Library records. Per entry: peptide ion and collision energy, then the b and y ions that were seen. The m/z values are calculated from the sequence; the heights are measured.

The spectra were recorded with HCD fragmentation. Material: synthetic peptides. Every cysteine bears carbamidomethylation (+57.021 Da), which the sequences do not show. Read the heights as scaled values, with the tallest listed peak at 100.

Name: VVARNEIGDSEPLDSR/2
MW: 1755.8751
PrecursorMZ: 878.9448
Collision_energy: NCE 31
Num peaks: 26
175.119 7 y1
199.144 4 b2
262.151 100 y2
270.181 1 b3
377.178 2 y3
426.282 5 b4
540.325 2 b5
587.315 25 y5
669.368 8 b6
716.357 2 y6
744.358 1 y13 2+
779.876 2 y14 2+
782.452 4 b7
803.389 34 y7
839.473 1 b8
918.416 2 y8
954.500 43 b9
975.438 10 y9
1041.532 2 b10
1088.522 7 y10
1170.575 20 b11
1217.564 2 y11
1331.607 4 y12
1380.712 2 b13
1495.739 41 b14
1582.771 1 b15

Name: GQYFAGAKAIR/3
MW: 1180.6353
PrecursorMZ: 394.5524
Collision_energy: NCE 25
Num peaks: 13
175.119 3 y1
186.087 24 b2
288.203 1 y2
308.200 10 y6 2+
343.719 32 y7 2+
359.240 7 y3
417.253 49 y8 2+
487.335 6 y4
498.785 100 y9 2+
558.372 3 y5
615.394 16 y6
686.431 27 y7
833.499 3 y8

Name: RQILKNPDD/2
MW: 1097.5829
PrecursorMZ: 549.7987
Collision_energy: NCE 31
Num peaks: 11
249.072 7 y2
346.124 100 y3
377.240 20 b6 2+
398.251 6 b3
425.767 10 b7 2+
460.167 13 y4
483.280 47 b8 2+
511.335 18 b4
588.262 7 y5
639.430 55 b5
753.473 94 b6

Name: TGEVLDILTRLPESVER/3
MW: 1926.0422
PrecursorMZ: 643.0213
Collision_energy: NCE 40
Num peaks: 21
159.076 85 b2
175.119 53 y1
288.119 100 b3
304.162 4 y2
358.682 2 y6 2+
387.187 11 b4
403.230 2 y3
490.262 19 y4
493.275 5 y8 2+
500.271 1 b5
543.799 12 y9 2+
600.341 24 y10 2+
619.305 3 y5
656.883 77 y11 2+
714.396 55 y12 2+
716.357 30 y6
770.938 64 y13 2+
820.473 33 y14 2+
829.441 12 y7
884.994 11 y15 2+
913.505 15 y16 2+

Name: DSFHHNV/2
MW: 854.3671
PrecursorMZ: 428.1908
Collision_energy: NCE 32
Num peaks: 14
118.086 14 y1
203.066 37 b2
232.129 25 y2
253.627 17 y4 2+
312.630 47 b5 2+
327.161 34 y5 2+
369.188 100 y3
369.651 37 b6 2+
370.677 18 y6 2+
487.194 53 b4
506.247 72 y4
624.253 64 b5
653.315 22 y5
738.295 14 b6

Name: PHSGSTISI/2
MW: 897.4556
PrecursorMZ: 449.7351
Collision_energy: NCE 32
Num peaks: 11
110.071 7 immonium H
132.102 58 y1
219.134 100 y2
235.119 48 b2
322.151 8 b3
379.172 5 b4
384.188 4 b8 2+
466.204 11 b5
567.252 42 b6
680.336 21 b7
767.368 10 b8

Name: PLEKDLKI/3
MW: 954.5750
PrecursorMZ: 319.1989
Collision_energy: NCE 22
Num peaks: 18
132.102 30 y1
211.144 30 b2
234.644 5 b4 2+
244.658 4 y4 2+
260.197 56 y2
292.158 30 b5 2+
308.705 7 y5 2+
340.187 24 b3
348.700 9 b6 2+
373.226 26 y6 2+
373.281 27 y3
412.747 30 b7 2+
429.768 100 y7 2+
488.308 28 y4
583.309 26 b5
616.403 31 y5
696.393 10 b6
745.445 42 y6

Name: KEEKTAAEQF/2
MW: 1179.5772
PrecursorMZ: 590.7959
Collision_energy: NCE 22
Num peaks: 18
166.086 7 y1
258.145 3 b2
294.145 25 y2
387.187 6 b3
423.187 7 y3
444.227 5 b8 2+
508.256 100 b9 2+
515.282 8 b4
565.262 5 y5
616.330 5 b5
666.309 7 y6
687.367 10 b6
758.404 18 b7
794.404 5 y7
887.447 38 b8
923.447 17 y8
1015.505 7 b9
1052.490 30 y9

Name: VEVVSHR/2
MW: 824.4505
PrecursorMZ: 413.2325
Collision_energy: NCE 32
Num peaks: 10
175.119 62 y1
229.118 70 b2
249.643 3 y4 2+
299.177 4 y5 2+
312.178 8 y2
328.187 7 b3
399.210 47 y3
498.278 64 y4
597.347 100 y5
726.389 44 y6